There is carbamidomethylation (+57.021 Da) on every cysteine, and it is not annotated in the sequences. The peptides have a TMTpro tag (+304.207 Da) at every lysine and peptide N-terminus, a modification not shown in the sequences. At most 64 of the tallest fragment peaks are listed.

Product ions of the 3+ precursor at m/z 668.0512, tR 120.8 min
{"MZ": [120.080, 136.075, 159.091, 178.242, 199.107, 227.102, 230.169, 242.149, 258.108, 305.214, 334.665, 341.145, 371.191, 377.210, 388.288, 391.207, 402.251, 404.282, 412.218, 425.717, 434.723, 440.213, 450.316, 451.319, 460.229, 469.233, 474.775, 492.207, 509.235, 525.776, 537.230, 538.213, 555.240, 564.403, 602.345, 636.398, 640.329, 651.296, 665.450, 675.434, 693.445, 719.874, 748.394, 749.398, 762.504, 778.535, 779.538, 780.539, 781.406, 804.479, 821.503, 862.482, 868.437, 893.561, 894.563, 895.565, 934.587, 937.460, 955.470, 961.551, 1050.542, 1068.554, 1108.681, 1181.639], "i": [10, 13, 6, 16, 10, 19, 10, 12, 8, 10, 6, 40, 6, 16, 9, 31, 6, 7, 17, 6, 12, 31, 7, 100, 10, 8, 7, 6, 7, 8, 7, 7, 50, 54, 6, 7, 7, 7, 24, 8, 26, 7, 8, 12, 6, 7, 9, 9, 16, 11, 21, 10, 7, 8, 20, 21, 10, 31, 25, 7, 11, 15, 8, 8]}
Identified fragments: 451.319 = y1, 564.403 = y2, 693.445 = y3, 821.503 = y4, 934.587 = y5, 781.406 = b4, 868.437 = b5, 955.470 = b6, 1068.554 = b7, 1181.639 = b8, 675.434 = y3-H2O, 804.479 = y4-NH3, 402.251 = y4-H2O++, 937.460 = b6-H2O, 1050.542 = b7-H2O, 640.329 = a3, 371.191 = internal LQE, 305.214 = cleaved tag
Candidates:
  SM[Oxidation]EISSILQELK (near certain, 99%)
Modifications: oxidation on M2 | Calculated mass: 2001.1313 Da | Matched intensity: 39% | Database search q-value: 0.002 | Neutral mass: 2001.132 Da | Termini: one end was not made by the enzyme | Order not fixed by the main ion series: S1-I4

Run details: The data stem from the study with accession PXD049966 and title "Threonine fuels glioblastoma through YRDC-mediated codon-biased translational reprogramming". The analysed material came from Homo sapiens. Digestion: trypsin. Instrument: Orbitrap Fusion Lumos, HCD.